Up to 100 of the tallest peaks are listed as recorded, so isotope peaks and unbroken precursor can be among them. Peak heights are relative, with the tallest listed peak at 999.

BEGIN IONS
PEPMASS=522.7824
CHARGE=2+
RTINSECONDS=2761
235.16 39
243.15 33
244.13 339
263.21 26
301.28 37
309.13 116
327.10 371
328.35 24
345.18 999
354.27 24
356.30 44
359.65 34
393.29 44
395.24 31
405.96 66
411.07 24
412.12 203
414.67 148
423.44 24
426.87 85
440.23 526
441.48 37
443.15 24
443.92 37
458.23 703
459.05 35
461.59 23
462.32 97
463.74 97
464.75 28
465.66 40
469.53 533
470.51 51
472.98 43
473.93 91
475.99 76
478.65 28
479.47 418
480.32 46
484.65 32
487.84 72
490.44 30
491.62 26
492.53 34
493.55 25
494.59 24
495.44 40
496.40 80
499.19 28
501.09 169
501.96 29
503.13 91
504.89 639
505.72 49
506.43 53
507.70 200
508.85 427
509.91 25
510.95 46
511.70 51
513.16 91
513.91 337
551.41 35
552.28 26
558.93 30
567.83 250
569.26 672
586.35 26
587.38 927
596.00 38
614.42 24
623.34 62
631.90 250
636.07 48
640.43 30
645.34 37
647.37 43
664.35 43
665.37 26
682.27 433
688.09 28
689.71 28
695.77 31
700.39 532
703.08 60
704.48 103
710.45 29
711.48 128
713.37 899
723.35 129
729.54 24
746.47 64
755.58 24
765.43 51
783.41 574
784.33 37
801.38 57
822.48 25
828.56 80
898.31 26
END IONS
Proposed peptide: ESQLELTPK [very strong, 98%]
Calculated mass: 1043.5499 Da
Precursor error: +0.3 ppm
Cleavages seen: 4 of 8
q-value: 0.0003
Source protein: Alkaline phosphatase synthesis transcriptional regulatory protein PhoP (phoP, P13792)
Location: 157-165
Species: Bacillus subtilis
Order not shown by the fragments: E1-S2, E5-T7, P8-K9
Ions assigned: y2 244.13, b3-H2O 327.10, y3 or b3 345.18, y7^2+ 414.67, b4-H2O 440.23, y4 or b4 458.23, parent-H2O^2+ 513.91, b5-H2O 569.26, y5 587.38, y6 700.39, b7-H2O 783.41, b7 801.38, y7 828.56

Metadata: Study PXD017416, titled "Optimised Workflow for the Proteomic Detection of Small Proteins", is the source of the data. Sample: Bacillus subtilis subsp. subtilis str. 168. Sample conditions: strain: 168 trp+; material: cells; extract: Lys-C digest; method: LTQ Orbitrap Elite, CID. Spectra were acquired by CID fragmentation. Fragment tolerance: 0.5 m/z.